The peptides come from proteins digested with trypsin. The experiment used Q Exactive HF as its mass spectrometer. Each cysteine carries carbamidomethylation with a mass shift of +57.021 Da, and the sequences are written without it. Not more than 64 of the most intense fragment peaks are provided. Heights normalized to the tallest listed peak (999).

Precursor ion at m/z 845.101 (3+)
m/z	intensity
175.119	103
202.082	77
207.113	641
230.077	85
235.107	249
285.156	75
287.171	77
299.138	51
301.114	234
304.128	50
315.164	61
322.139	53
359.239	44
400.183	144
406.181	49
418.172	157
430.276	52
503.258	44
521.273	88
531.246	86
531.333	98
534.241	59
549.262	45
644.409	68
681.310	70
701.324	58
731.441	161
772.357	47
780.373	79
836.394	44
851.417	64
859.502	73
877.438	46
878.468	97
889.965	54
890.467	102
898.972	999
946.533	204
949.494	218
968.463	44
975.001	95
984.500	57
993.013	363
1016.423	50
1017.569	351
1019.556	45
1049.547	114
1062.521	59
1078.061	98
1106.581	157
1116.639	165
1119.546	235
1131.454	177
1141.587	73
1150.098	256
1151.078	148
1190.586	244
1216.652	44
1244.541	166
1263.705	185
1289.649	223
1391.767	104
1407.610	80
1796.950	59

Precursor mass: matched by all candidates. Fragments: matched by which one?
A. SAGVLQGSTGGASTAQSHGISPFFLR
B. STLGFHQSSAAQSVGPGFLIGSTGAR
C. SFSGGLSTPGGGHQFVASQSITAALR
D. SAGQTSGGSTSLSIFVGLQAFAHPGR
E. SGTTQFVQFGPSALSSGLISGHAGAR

SFSGGLSTPGGGHQFVASQSITAALR, choice C. Matched b and y ions by option: 2 for A, 1 for B, 23 for C, 1 for D and 1 for E.

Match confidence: 99%
Assignments: 175.119 (y1); 359.239 (y3); 430.276 (y4); 531.333 (y5); 644.409 (y6); 731.441 (y7); 859.502 (y8); 946.533 (y9); 1017.569 (y10); 1116.639 (y11); 1263.705 (y12); 1391.767 (y13); 1796.950 (y18); 898.972 (y18++); 949.494 (y19++); 993.013 (y20++); 1049.547 (y21++); 1078.061 (y22++); 1106.581 (y23++); 1150.098 (y24++); 235.107 (b2); 322.139 (b3); 549.262 (b6); 889.965 (y18-H2O++); 890.467 (y18-NH3++); 984.500 (y20-NH3++); 1141.587 (y24-NH3++); 304.128 (b3-H2O); 418.172 (b5-H2O); 207.113 (a2); 521.273 (a6); 202.082 (int. SGG); 315.164 (int. SGGL); 406.181 (int. PGGGH); 534.241 (int. PGGGHQ)